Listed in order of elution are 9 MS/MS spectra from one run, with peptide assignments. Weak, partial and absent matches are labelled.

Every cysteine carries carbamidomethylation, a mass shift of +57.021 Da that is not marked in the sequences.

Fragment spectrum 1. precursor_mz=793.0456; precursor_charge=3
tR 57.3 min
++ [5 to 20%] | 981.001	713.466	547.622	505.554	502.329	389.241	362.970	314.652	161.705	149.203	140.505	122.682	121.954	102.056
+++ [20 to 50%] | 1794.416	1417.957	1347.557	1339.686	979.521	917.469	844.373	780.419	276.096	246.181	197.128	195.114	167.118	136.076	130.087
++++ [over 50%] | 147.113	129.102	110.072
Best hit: (+26)-VAM(ox)SHFEPNEYIHYDLLEK, probability 35% / other, probability 65%
Precursor neutral mass: 2376.115 Da
Peak labels:
102.056  imm(E)
110.072  imm(H)
129.102  y1-H2O
130.087  y1-NH3
136.076  imm(Y)
147.113  y1
197.128  b2
389.241  y3
502.329  y4
780.419  y6
844.373  b7
917.469  y7
1347.557  b11

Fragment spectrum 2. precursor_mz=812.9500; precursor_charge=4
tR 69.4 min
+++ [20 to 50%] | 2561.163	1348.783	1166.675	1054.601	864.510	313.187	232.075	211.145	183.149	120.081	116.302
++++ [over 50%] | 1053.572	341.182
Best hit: KGIVNEQFLLQRLADGAIDLYAM(ox)VVVLSR via the M+1 peak, probability 30% / KGIVN(deam)EQFLLQRLADGAIDLYAM(ox)VVVLSR, probability 20% / KGIVNEQFLLQ(deam)RLADGAIDLYAM(ox)VVVLSR, probability 5% / KGIVNEQ(deam)FLLQRLADGAIDLYAM(ox)VVVLSR, probability 5% / other, probability 40%
The extra dalton could be deamidation or an isotope peak.
Precursor neutral mass: 3247.771 Da (M+1 peak)
Peak labels for the leading candidate:
120.081  imm(F)
1053.572  y9
1166.675  y10

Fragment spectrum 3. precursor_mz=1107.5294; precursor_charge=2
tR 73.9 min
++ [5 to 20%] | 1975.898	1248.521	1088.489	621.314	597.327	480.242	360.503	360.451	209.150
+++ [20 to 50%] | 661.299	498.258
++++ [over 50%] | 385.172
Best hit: (ac)-DLGGIVLANACGPCIGQWDR, probability 40% / other, probability 60%
Precursor neutral mass: 2213.044 Da
Peak labels:
385.172  b4
480.242  b5-H2O
498.258  b5
597.327  b6
661.299  y5
1088.489  y9
1248.521  y10

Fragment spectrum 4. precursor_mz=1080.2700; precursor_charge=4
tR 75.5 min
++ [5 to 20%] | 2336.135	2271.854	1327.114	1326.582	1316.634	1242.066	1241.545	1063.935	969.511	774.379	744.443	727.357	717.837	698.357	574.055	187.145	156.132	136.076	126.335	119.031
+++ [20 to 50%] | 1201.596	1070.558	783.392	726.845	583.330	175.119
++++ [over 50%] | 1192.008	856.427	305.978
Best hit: ITDEEATKSSYLNIVGLVGSIDNDFCGTDMTIGTDSALHR via the M+2 peak, probability 90%
Mods: only the fixed ones | Explained intensity: 65% | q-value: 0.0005 | Source protein: ATP-dependent 6-phosphofructokinase, muscle type (PFKM, P08237) | Protein positions: 145-184 | Precursor neutral mass: 4317.051 Da (M+2 peak)
Peak labels:
136.076  imm(Y)
175.119  y1
187.145  a2
583.330  y5
698.357  y6
717.837  b13-H2O++
726.845  b13++
774.379  b14-H2O++
783.392  b14++
856.427  y8
969.511  y9
1070.558  y10
1192.008  y22++
1201.596  y11
1241.545  y23++
1316.634  y12

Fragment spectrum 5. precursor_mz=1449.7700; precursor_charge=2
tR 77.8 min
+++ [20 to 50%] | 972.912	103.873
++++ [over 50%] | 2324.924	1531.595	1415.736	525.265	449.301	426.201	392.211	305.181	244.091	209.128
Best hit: DQLSVLENGVDIVVGTPGRLDDLVSTGK via the M+2 peak, probability 40% / DQLSVLEN(deam)GVDIVVGTPGRLDDLVSTGK via the M+1 peak, probability 20% / other, probability 40%
The extra dalton could be deamidation or an isotope peak.
Precursor neutral mass: 2897.525 Da (M+2 peak)
Peak labels for the leading candidate:
244.091  b2
305.181  y3
392.211  y4
426.201  b4-H2O
525.265  b5-H2O
1415.736  y14

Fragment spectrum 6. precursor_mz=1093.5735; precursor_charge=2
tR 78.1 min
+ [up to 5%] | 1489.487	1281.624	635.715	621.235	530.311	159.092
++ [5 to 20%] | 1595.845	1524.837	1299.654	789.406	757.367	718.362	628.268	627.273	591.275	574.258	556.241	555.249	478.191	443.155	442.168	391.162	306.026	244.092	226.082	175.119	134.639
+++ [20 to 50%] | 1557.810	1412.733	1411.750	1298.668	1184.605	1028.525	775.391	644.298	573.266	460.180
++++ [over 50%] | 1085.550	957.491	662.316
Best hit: (ac)-SNFSLAILNVGAPAAGMNAAVR, probability 85% / other, probability 15%
Mods: acetylation on the N-terminus | Precursor mass error: +0.5 ppm | Explained intensity: 81% | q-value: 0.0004 | Source protein: ATP-dependent 6-phosphofructokinase, liver type (PFKL, P17858) | Protein positions: 398-419 | Precursor neutral mass: 2185.132 Da
Peak labels:
175.119  y1
226.082  b2-H2O
244.092  b2
391.162  b3
460.180  b4-H2O
478.191  b4
530.311  y5
573.266  b5-H2O
574.258  b5-NH3
591.275  b5
644.298  b6-H2O
662.316  b6
718.362  y7
775.391  b7
789.406  y8
957.491  y10
1028.525  y11
1085.550  y12
1184.605  y13
1281.624  y14-NH3
1298.668  y14
1411.750  y15
1524.837  y16
1595.845  y17

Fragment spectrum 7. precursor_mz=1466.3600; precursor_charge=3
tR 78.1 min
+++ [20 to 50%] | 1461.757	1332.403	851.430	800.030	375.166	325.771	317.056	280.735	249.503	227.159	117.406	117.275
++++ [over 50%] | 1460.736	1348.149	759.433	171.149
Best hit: VVSGMVNCNDDQGVLLGRWDNNYGDGVSPMSWIGSVDILR via the M+2 peak, probability 25% / VVSGMVNCNDDQGVLLGRWDNN(deam)YGDGVSPMSWIGSVDILR via the M+1 peak, probability 10% / VVSGMVNCNDDQGVLLGRWDN(deam)NYGDGVSPMSWIGSVDILR via the M+1 peak, probability 10% / VVSGMVN(deam)CNDDQGVLLGRWDNNYGDGVSPMSWIGSVDILR via the M+1 peak, probability 5% / other, probability 50%
The extra dalton could be deamidation or an isotope peak.
Precursor neutral mass: 4396.058 Da (M+2 peak)
Peak labels for the leading candidate:
171.149  a2
375.166  internal VSGM
759.433  y7
1460.736  y13

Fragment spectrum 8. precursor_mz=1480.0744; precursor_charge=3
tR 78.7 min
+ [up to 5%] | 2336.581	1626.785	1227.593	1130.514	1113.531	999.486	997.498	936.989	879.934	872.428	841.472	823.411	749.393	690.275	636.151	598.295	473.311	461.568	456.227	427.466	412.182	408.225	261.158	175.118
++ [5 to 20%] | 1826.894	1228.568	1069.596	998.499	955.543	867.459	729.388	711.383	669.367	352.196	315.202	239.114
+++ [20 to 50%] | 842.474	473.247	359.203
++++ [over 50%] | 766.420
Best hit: THLYTLILNPDNSFEILVDQSVVNSGNLLN(deam)DMTPPVNPSR, probability 60% / THLYTLILNPDNSFEILVDQSVVNSGN(deam)LLNDMTPPVNPSR, probability 10% / THLYTLILNPDNSFEILVDQSVVN(deam)SGNLLNDMTPPVNPSR, probability 10% / THLYTLILNPDNSFEILVDQSVVNSGNLLNDMTPPVNPSR via the M+1 peak, probability 5% / other, probability 15%
Source protein: Calnexin (CANX, P27824) | Protein positions: 235-274 | Precursor neutral mass: 4437.201 Da
Peak labels for the leading candidate:
175.118  y1
239.114  b2
352.196  b3
359.203  y3
408.225  internal PPVN
456.227  y4-NH3
473.247  y4
598.295  b5-H2O
669.367  y6
690.275  internal PDNSFE
711.383  b6-H2O
729.388  b6
749.393  y7-NH3
766.420  y7
842.474  b7
867.459  y8
879.934  b15++
955.543  b8
998.499  y9
1069.596  b9
1113.531  y10
1227.593  y23++
1228.568  y11
1826.894  y17

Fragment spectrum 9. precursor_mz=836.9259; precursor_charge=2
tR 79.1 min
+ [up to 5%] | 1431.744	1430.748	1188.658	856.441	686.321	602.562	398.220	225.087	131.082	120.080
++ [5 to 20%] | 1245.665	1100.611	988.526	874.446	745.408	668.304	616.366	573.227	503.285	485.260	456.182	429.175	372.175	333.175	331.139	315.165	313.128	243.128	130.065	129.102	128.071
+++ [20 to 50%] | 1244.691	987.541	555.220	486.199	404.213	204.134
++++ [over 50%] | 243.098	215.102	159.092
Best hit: (+26)-SEWGSLLEELVAEGK, probability 85% / other, probability 15%
Mods: an acetaldehyde adduct on the N-terminus | Precursor mass error: +1.0 ppm | Explained intensity: 91% | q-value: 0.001 | Source protein: ATP-dependent 6-phosphofructokinase, liver type (PFKL, P17858) | Protein positions: 130-144 | Precursor neutral mass: 1671.837 Da
Peak labels:
129.102  y1-H2O
159.092  imm(W)
204.134  y2
215.102  a2
225.087  b2-H2O
243.098  b2
313.128  internal WGS-H2O
315.165  y3-H2O
331.139  internal WGS
333.175  y3
372.175  internal LEE
404.213  y4
429.175  b3
485.260  y9-H2O++
486.199  b4
503.285  y5
555.220  b5-H2O
573.227  b5
616.366  y6
668.304  b6-H2O
686.321  b6
745.408  y7
856.441  y8-H2O
874.446  y8
987.541  y9
1100.611  y10
1244.691  y12
1430.748  y13
1431.744  y13 isotope

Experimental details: The sample comes from Homo sapiens. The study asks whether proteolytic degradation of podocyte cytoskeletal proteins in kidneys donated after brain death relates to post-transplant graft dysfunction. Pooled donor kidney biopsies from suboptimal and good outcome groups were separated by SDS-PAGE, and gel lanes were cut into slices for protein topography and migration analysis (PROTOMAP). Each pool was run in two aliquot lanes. Sample details: run type: fraction series; material: kidney cortex biopsy, pooled; fraction: gel slice 09. Peptides were produced with trypsin as the protease. MS/MS acquired on Q Exactive HF.